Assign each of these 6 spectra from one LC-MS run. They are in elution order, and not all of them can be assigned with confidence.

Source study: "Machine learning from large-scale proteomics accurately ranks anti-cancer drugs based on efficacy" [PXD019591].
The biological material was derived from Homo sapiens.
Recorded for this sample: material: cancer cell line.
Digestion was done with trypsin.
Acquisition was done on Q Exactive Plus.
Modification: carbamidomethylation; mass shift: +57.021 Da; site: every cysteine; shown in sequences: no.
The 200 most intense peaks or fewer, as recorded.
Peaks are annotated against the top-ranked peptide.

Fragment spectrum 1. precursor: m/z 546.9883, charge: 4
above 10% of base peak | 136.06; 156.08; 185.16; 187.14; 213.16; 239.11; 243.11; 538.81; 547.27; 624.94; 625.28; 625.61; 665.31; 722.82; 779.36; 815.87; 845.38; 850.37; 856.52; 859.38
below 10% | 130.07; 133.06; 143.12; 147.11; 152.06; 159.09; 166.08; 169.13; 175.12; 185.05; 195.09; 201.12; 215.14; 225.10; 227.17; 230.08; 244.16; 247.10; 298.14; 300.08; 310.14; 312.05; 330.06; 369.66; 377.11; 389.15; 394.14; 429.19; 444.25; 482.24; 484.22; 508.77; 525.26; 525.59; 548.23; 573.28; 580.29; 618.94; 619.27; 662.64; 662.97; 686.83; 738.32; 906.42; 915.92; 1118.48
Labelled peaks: y1 at 156.08, y2 at 243.11, y3 at 429.19, y6 at 738.32, y6++ at 369.66, y8 at 906.42, y10++ at 580.29, y12+++ at 482.24, y13+++ at 525.26, b2 at 215.14, y2-H2O at 225.10, a2 at 187.14, internal PPD at 310.14, internal DWS at 389.15, imm(W) at 159.09, y13+++ iso1 at 525.59
Top candidate: TLDS(ph)DEERPRPAPPDWSH - high, 95%

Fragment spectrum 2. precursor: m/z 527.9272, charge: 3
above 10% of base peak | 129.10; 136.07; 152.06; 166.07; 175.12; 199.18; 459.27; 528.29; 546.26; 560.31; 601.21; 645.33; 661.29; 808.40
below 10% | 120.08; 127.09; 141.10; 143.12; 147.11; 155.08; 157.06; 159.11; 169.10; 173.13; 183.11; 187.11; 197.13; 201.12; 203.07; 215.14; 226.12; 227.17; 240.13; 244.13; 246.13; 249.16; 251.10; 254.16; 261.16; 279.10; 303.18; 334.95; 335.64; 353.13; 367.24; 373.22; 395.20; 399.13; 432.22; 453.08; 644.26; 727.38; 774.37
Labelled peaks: y1 at 147.11, y2 at 261.16, y4 at 432.22, y5 at 546.26, y6 at 661.29, y7 at 774.37, b2 at 254.16, b3 at 367.24, b5 at 645.33, b6 at 808.40, y1-H2O at 129.10, y2-NH3 at 244.13, y6-NH3 at 644.26, b3-H2O++ at 175.12, internal YD-CO at 251.10, internal YD at 279.10, imm(Y) at 136.07
Top candidate: RPIYDYLDNGNNK - very high, 99%

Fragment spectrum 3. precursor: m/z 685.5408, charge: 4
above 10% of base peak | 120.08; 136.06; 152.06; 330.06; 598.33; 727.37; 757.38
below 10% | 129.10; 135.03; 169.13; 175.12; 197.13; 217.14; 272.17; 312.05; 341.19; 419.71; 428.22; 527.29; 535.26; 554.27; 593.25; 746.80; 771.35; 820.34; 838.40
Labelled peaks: y3 at 341.19, y4 at 428.22, y5 at 527.29, y6 at 598.33, y7 at 727.37, y1-H2O at 129.10, y8-NH3 at 838.40, y8-NH3++ at 419.71, b2-NH3++ at 120.08, b5-H2O at 554.27, b14-H3PO4++ at 746.80, b15-H3PO4++ at 820.34
Top candidate: RVNSN(deam)GKESPGS(ph)S(ph)EFFQEAVSHGK - moderate, 80% or RVN(deam)SNGKESPGS(ph)S(ph)EFFQEAVSHGK - very low, 10%

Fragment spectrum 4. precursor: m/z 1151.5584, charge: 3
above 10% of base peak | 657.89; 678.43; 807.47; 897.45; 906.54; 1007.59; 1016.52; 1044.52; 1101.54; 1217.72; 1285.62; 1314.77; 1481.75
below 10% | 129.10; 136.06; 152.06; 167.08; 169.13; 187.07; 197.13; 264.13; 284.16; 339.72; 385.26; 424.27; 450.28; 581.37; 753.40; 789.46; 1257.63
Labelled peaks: y3 at 385.26, y5 at 581.37, y6 at 678.43, y6++ at 339.72, y7 at 807.47, y8 at 906.54, y9 at 1007.59, y11 at 1217.72, y12 at 1314.77, y12++ at 657.89, b4 at 424.27, b7 at 753.40, b9 at 897.45, b10 at 1044.52, b11 at 1101.54, b13 at 1285.62, b15 at 1481.75, y7-H2O at 789.46, a10 at 1016.52, a13 at 1257.63, internal PV-CO at 169.13, internal GE at 187.07, internal PV at 197.13, internal SPV at 284.16, internal PPVR at 450.28
Top candidate: RGPLSQNGSFGPSPVSGGECS(ph)PPLTVEPPVRPL - low, 50% or RGPLSQNGSFGPSPVS(ph)GGECSPPLTVEPPVRPL - very low, 35% or anything else - very low, 15%
Localization is not certain.

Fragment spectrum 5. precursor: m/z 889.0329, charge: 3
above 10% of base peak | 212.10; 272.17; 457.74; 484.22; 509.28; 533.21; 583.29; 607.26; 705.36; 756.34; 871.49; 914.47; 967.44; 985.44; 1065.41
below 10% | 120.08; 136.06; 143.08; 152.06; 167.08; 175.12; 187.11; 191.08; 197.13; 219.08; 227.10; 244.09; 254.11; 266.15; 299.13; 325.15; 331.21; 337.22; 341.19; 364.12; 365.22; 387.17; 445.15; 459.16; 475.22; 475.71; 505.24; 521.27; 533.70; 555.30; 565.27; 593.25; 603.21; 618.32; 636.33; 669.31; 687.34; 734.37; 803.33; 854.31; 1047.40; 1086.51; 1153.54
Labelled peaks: y1 at 175.12, y2 at 272.17, y5 at 607.26, y7 at 854.31, y9 at 1065.41, y9++ at 533.21, b2 at 219.08, y5-H3PO4 at 509.28, y6-H3PO4 at 669.31, y7-H3PO4 at 756.34, y9-H3PO4 at 967.44, y9-H2O at 1047.40, y11-H3PO4 at 1153.54, b4-H3PO4 at 387.17, b5-H3PO4 at 484.22, b6-H3PO4 at 583.29, a2 at 191.08, internal SV at 187.11, internal PV at 197.13, internal PN at 212.10, internal PNS at 299.13, internal VS(ph)P at 364.12, internal PNSC at 459.16
Top candidate: SMVS(ph)PVPS(ph)PTGTISVPNSCPAS(ph)PR - moderate, 70% or SMVS(ph)PVPSPTGT(ph)ISVPNSCPAS(ph)PR - very low, 10% or SMVS(ph)PVPSPT(ph)GTISVPNSCPAS(ph)PR - very low, 5% or anything else - very low, 15%
Localization is not certain.

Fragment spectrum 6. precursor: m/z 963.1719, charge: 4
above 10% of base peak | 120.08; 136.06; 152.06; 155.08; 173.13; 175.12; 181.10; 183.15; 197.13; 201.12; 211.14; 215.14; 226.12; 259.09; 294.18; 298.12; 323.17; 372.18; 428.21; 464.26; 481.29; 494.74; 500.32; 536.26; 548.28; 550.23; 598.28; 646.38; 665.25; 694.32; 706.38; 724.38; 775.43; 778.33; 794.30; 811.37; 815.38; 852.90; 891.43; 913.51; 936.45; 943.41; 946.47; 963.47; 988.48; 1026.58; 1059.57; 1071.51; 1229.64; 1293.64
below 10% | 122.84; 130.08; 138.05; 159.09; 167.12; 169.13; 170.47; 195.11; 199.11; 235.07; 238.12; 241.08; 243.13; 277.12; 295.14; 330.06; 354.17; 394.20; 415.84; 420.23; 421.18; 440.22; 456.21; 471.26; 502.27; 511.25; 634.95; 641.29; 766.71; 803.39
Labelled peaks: y1 at 175.12, y3 at 421.18, y4 at 550.23, y5 at 665.25, y6 at 778.33, y7 at 891.43, y8 at 988.48, y8++ at 494.74, y9-H2O at 1071.51, y9-H2O++ at 536.26, b4-H3PO4 at 481.29, b6-NH3 at 815.38, b9-H3PO4++ at 548.28
Top candidate: QRLT(ph)PRPS(ph)PS(ph)PMIESTPMSIAGDATPLLDEMDR - very low, 25% or QRLT(ph)PRPS(ph)PSPMIESTPMSIAGDAT(ph)PLLDEMDR - very low, 15% or QRLT(ph)PRPSPS(ph)PMIESTPMSIAGDAT(ph)PLLDEMDR - very low, 10% or QRLT(ph)PRPS(ph)PSPMIEST(ph)PMSIAGDATPLLDEMDR - very low, 10% or anything else - low, 40%
Localization is not certain.